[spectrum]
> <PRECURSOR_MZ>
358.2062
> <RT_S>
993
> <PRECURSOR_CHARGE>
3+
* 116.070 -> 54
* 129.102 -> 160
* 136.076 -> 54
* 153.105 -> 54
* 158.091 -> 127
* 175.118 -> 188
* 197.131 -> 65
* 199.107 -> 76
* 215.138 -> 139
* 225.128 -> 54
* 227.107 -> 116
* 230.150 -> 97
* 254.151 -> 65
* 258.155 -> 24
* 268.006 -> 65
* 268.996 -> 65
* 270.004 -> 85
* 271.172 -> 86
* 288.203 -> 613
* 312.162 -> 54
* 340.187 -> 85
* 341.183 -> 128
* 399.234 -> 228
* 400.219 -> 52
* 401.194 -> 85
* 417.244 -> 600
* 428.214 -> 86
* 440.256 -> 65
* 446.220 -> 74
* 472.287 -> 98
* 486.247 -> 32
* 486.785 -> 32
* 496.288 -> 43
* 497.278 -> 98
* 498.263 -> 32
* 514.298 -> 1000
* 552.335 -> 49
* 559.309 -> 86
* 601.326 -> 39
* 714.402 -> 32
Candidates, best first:
1) TKELSPELR | 98%
Modifications: none
Formula: C46H81N13O16
Error: +4.0 ppm
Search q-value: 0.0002
From protein: Lipocalin 2 (LCN2, G1TRW8)
Species: Oryctolagus cuniculus
Observed mass: 1071.597 Da
Order taken from the database: T1-K2
Annotated peaks:
* 175.118 = y1 +R
* 288.203 = y2 +L
* 417.244 = y3 +E
* 514.298 = y4 +P
* 601.326 = y5 +S
* 714.402 = y6 +L
* 230.150 = b2 +TK
* 559.309 = b5 +ELS
* 158.091 = y1-NH3
* 271.172 = y2-NH3
* 399.234 = y3-H2O
* 400.219 = y3-NH3
* 496.288 = y4-H2O
* 497.278 = y4-NH3
* 341.183 = b3-H2O
* 340.187 = internal PEL

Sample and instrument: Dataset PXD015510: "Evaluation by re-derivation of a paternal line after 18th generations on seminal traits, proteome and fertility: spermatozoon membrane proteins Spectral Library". The material is from Oryctolagus cuniculus cuniculus. Sample details: strain: paternal line R; material: spermatozoa. enzyme=trypsin. Which instrument? TripleTOF 5600.